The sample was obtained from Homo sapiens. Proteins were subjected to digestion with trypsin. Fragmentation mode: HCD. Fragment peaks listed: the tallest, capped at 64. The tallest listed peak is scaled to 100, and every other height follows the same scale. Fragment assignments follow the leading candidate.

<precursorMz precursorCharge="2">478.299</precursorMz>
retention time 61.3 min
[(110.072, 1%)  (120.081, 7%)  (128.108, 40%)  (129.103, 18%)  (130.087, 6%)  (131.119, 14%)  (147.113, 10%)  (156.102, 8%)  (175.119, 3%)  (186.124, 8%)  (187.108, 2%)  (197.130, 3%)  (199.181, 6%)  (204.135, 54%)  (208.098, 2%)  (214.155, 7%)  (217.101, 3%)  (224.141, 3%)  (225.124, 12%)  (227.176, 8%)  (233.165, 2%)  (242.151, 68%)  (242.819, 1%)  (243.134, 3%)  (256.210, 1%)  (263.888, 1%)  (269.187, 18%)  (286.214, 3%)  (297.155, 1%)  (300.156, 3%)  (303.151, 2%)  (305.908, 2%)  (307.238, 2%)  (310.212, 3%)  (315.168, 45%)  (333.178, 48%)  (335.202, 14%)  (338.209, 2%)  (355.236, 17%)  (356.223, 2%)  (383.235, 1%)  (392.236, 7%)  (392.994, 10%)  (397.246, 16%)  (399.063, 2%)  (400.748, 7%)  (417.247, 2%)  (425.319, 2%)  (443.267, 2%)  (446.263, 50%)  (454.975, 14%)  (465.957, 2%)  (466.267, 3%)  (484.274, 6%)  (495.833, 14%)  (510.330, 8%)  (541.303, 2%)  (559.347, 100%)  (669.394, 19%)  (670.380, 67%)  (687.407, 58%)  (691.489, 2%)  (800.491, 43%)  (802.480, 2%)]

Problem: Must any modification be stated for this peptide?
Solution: Yes (acetylation on the N-terminus).

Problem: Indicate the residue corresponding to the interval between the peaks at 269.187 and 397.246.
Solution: Here the gap is 128.059, a match for glutamine (Q) with its residue mass of 128.059.

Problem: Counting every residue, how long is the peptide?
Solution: Peptide length = 8 residues.

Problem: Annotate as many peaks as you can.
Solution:
147.113,y1
204.135,y2
333.178,y3
446.263,y4
559.347,y5
687.407,y6
800.491,y7
400.748,y7^2
156.102,b1
269.187,b2
397.246,b3
510.330,b4
129.103,y1-H2O
130.087,y1-NH3
186.124,y2-H2O
187.108,y2-NH3
315.168,y3-H2O
669.394,y6-H2O
670.380,y6-NH3
335.202,y6-H2O^2
392.236,y7-NH3^2
128.108,a1
199.181,LI-CO internal
214.155,IQ-CO internal
225.124,IE-H2O internal
227.176,LI internal
242.151,IQ internal
243.134,IE internal
300.156,IEG internal
355.236,IQL internal

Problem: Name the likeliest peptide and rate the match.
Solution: [Acetyl]-IIQLIEGK
How sure: 99%

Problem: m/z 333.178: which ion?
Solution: m/z 333.178: y3, the last 3 residues (EGK), charge 1+.

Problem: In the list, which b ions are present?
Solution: b1, b2, b3 and b4.

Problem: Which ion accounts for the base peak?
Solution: The peak at m/z 559.347 is y5: the last 5 residues (LIEGK), charge 1+.